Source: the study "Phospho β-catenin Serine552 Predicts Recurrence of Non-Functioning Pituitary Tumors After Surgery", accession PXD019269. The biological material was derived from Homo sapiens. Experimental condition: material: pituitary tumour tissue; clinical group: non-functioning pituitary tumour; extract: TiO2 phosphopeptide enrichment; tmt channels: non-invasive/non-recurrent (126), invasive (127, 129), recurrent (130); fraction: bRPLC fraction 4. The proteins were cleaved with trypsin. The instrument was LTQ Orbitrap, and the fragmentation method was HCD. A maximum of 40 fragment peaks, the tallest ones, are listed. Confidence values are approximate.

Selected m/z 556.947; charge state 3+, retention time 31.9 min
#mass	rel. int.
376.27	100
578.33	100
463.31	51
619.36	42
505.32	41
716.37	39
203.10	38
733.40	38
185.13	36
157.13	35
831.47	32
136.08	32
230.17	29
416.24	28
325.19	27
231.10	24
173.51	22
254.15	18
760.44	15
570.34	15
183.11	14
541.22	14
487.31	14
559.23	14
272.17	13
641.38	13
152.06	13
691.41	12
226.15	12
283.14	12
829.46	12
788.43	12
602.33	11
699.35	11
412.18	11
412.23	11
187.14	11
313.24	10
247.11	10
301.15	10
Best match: TEGDGVYTLNNEK[TMT6plex]
Confidence in the match: 99%
Lower-ranked matches: none close
Modifications: a TMT 6/10/11-plex tag on K13
Molecular formula: C68[13C]4H114N17[15N]O27
Theoretical neutral mass: 1667.8205 Da
Cleavages seen: 6 of 12
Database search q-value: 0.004
Protein match: Haptoglobin (HP, P00738)
Protein positions: 119-131
Taxon: Homo sapiens
Order not fixed by the main ion series: T1-E2, G3-V6, Y7-L9
Peak identities: 376.27 = y1 | 505.32 = y2 | 619.36 = y3 | 733.40 = y4 | 231.10 = b2 | 559.23 = b6 | 487.31 = y2-H2O | 602.33 = y3-NH3 | 716.37 = y4-NH3 | 829.46 = y5-NH3 | 541.22 = b6-H2O | 203.10 = a2 | 136.08 = immonium Y | 230.17 = cleaved tag